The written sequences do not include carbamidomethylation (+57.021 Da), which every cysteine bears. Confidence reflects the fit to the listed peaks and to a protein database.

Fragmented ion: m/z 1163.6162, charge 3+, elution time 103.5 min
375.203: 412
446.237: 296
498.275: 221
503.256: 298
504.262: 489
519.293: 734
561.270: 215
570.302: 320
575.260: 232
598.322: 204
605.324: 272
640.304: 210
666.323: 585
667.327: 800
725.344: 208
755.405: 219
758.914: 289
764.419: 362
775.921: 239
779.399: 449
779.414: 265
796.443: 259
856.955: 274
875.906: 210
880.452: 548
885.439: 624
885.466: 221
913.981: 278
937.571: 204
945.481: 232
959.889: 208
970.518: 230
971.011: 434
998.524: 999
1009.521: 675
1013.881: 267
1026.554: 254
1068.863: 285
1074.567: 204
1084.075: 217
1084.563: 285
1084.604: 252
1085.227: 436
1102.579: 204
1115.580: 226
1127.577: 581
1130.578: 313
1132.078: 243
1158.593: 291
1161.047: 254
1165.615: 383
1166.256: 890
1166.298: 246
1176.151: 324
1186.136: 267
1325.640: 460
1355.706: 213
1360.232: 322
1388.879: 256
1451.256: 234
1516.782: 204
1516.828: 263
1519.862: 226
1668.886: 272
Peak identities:
* 375.203 = y_3
* 446.237 = y_4
* 503.256 = y_5
* 666.323 = y_6
* 779.399 = y_7
* 880.452 = y_8
* 1074.567 = y_19^2
* 570.302 = b_5
* 885.439 = b_8
* 998.524 = b_9
* 1127.577 = b_10
* 561.270 = y_10-H2O^2
* 1451.256 = y_26-H2O^2
* 640.304 = b_6-NH3
Candidate: GVIWNSDLIETLELQNLLLNAMQTIYGAEAR
Posterior probability: 0.90
Mods: none; Molecular formula: C155H250N40O49S; Monoisotopic mass: 3487.8021 Da; Precursor error: +7.1 ppm; Bond coverage: 11 of 30; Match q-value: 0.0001; Source protein: Succinate dehydrogenase [ubiquinone] flavoprotein subunit, mitochondrial (EDS130_LOCUS12588, A0A814DMV3)

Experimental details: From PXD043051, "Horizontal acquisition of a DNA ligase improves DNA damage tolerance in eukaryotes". The sample was taken from Adineta vaga. Recorded for this sample: material: whole animal soluble protein extract. Digestion: trypsin. Acquisition was done on timsTOF Pro.